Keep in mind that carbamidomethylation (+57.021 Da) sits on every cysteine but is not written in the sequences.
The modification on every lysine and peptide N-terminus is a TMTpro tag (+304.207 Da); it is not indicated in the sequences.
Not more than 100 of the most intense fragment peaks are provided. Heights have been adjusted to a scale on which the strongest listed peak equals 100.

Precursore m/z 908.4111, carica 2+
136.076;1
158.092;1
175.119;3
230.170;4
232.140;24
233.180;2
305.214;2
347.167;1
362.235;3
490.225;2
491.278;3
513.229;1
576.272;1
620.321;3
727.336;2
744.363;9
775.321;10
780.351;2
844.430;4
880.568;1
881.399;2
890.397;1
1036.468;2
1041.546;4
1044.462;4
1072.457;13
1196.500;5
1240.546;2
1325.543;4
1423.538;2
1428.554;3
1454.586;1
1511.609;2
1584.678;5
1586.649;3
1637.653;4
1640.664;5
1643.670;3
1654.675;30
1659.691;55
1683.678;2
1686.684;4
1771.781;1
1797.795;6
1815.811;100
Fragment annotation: 175.119 = y1 +R | 232.140 = y2 +G | 347.167 = y3 +D | 576.272 = y5 +TQ | 744.363 = y7 +PA | 1036.468 = y9 +EY | 1196.500 = y10 +C | 1325.543 = y11 +E | 1454.586 = y12 +E | 362.235 = b1 +G | 491.278 = b2 +E | 620.321 = b3 +E | 780.351 = b4 +C | 1072.457 = b6 +EY | 1240.546 = b8 +PA | 1584.678 = b11 +TQD | 158.092 = y1-NH3 | 727.336 = y7-NH3 | 890.397 = y8-NH3 | 1044.462 = a6 | 1815.811 = parent | 513.229 = int(PATQD) | 136.076 = imm(Y) | 305.214 = tag ion
Best candidate: GEECEYPATQDGR
ID confidence: very strong, 99%
Other possibilities: n/a
Modified residues: only the fixed ones; Theoretical neutral mass: 1814.8066 Da; Precursor mass error: +0.6 ppm; Intensity explained: 56%; Backbone bonds with an ion: 9 of 12; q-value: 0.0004

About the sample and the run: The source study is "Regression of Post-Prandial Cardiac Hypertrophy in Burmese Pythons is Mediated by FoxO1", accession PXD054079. The sample derives from Python bivittatus. Experimental condition: material: heart ventricle tissue; mixed: pooled feeding timepoints (TMT multiplex). Enzymatic digestion was performed using trypsin. Data acquired on Q Exactive HF-X. Peaks come from MaxQuant's processed lists, in which most multiply charged fragments are given as 1+.